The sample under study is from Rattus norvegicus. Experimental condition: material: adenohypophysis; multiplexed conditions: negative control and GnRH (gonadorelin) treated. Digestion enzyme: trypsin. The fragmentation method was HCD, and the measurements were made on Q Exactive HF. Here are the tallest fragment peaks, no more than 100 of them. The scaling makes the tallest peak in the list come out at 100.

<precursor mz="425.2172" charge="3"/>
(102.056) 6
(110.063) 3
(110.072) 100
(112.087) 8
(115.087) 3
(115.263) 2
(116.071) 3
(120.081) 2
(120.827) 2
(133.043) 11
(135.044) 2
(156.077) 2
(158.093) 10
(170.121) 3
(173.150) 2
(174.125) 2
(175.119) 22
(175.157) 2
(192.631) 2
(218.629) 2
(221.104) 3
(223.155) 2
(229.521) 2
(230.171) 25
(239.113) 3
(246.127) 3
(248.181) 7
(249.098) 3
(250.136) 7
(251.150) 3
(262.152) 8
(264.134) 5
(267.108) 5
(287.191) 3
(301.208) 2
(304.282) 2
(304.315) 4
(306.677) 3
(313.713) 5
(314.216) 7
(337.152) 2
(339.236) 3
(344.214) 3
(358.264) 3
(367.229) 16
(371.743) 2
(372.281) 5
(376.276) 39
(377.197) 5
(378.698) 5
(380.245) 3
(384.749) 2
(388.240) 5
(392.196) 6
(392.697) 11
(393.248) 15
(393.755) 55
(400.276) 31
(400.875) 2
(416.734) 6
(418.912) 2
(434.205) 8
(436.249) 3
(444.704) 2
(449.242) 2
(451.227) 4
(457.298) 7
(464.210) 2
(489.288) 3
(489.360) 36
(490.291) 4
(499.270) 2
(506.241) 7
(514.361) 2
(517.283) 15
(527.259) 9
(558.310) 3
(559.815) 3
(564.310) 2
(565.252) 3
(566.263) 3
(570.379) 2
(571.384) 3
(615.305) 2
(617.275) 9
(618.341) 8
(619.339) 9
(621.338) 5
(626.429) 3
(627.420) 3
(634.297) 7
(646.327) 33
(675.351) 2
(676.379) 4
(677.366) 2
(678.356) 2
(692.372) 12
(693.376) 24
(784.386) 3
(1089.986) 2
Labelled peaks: 175.12 -> y1; 377.20 -> y3; 506.24 -> y4; 634.30 -> y5; 367.23 -> b1; 527.26 -> b2; 264.13 -> b2++; 158.09 -> y1-NH3; 617.28 -> y5-NH3; 339.24 -> a1; 499.27 -> a2; 102.06 -> immonium E; 110.07 -> immonium H; 112.09 -> immonium R-NH3; 133.04 -> immonium C(cam); 230.17 -> tag ion
Candidate sequences:
* [TMT6plex]-HC[Carbamidomethyl]LQEAMR [0.98]
Calculated mass: 1272.6270 Da
Precursor error: +2.2 ppm
Precursor neutral mass: 1272.630 Da
Order not shown by the fragments: A6-M7